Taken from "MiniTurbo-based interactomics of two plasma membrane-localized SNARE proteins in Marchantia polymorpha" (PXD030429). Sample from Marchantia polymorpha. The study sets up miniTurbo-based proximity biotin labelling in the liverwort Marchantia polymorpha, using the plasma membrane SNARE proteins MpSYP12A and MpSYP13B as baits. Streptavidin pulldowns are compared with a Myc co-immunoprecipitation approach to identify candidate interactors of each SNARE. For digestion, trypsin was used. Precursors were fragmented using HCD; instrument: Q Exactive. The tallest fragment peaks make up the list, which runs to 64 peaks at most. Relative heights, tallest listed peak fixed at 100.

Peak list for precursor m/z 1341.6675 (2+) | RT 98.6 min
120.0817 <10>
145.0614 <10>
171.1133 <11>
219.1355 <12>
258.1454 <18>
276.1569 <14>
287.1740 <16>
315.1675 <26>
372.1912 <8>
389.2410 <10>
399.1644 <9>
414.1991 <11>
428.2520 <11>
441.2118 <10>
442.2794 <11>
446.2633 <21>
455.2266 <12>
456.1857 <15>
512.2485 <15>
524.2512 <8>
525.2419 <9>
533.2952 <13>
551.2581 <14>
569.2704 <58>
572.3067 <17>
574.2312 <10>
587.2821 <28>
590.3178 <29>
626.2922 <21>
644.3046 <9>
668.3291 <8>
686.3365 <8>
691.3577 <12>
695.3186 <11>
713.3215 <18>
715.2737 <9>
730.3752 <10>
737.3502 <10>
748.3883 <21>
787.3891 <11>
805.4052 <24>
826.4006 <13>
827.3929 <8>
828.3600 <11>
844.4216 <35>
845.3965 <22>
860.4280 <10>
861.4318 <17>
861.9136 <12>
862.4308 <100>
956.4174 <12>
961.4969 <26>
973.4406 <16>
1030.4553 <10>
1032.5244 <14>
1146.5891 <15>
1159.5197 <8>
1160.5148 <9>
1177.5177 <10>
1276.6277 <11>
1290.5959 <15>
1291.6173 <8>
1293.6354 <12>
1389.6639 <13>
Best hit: LADNC[+57.0215]TGLQGFLVFNAVGGGTGSGLGSL 99%
Intensity explained: 64%
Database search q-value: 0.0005
Termini: one end was not made by the enzyme
Residues whose order the peaks leave open: L1-N4, T6-L8, S27-L28
Peaks accounted for: {"120.08": "immonium F", "145.06": "int GS", "171.11": "int GL", "219.14": "y2+", "258.15": "y3-H2O+", "276.16": "y3+", "315.17": "int GSGL", "389.24": "y4+", "414.20": "b4+", "428.25": "y5-H2O+", "446.26": "y5+", "533.30": "y6+", "572.31": "y7-H2O+", "574.23": "b5+", "590.32": "y7+", "691.36": "y8+", "715.27": "b7-NH3+", "730.38": "y9-H2O+", "748.39": "y9+", "787.39": "y10-H2O+", "805.41": "y10+", "828.36": "b8-NH3+", "844.42": "y11-H2O+", "845.40": "b8+", "862.43": "y11+", "956.42": "b9-NH3+", "961.50": "y12+", "973.44": "b9+", "1030.46": "b10+", "1032.52": "y13+", "1146.59": "y14+", "1159.52": "b11-H2O+", "1160.51": "b11-NH3+", "1177.52": "b11+", "1276.63": "y15-NH3+", "1290.60": "b12+", "1293.64": "y15+", "1389.66": "b13+"}